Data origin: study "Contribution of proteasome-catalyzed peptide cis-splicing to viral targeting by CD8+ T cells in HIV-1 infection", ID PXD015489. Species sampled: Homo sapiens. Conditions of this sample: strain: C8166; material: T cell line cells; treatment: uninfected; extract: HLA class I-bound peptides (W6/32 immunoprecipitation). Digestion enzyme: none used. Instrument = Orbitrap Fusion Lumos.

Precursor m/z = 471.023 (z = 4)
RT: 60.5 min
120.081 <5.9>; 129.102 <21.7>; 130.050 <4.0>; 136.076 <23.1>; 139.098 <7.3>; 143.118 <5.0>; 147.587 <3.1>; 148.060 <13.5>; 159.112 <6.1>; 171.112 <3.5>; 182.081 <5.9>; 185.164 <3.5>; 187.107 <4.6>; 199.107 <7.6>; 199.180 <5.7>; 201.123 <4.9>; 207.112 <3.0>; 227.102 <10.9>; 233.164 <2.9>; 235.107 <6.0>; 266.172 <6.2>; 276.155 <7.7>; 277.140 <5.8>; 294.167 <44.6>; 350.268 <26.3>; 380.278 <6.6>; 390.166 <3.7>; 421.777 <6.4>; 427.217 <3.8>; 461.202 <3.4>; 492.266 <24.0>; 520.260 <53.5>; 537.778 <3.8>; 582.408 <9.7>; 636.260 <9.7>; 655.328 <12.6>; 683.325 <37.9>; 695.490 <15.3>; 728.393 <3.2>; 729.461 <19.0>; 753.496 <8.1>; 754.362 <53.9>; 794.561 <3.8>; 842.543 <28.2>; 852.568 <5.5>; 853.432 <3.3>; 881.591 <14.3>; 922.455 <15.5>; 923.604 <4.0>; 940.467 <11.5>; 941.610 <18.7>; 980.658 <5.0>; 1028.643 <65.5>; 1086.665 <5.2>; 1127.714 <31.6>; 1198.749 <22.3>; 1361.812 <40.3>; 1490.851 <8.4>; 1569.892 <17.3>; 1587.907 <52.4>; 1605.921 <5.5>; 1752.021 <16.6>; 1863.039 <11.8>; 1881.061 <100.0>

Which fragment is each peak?
y1+ (148.060), y2+ (276.155), y6+ (729.461), y7+ (842.543), y7++ (421.777), y8+ (941.610), y9+ (1028.643), y10+ (1127.714), y11+ (1198.749), y12+ (1361.812), y13+ (1490.851), y14+ (1587.907), b2+ (294.167), b2++ (147.587), b4+ (520.260), b5+ (683.325), b6+ (754.362), b7+ (853.432), b7++ (427.217), b8+ (940.467), b14+ (1605.921), y1-H2O+ (130.050), y8-H2O+ (923.604), y14-H2O+ (1569.892), b2-NH3+ (277.140), b3-H2O++ (187.107), b8-H2O+ (922.455), a2+ (266.172), a4+ (492.266), a5+ (655.328), precursor+ (1881.061), internal AV-CO (143.118), internal AV (171.112), internal PE-CO (199.107), internal YA-CO (207.112), internal PE (227.102), internal YA (235.107), internal PEY (390.166), internal PEYA (461.202), Y immonium (136.076)

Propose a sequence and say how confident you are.
RHPEYAVSVLLRLAKE (confident)

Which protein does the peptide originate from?
Albumin (ALB, P02769, Bos taurus), residues 360 to 375.

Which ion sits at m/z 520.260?
m/z: 520.260 | Ion: b4+ | Description: the first 4 residues (RHPE), charge 1+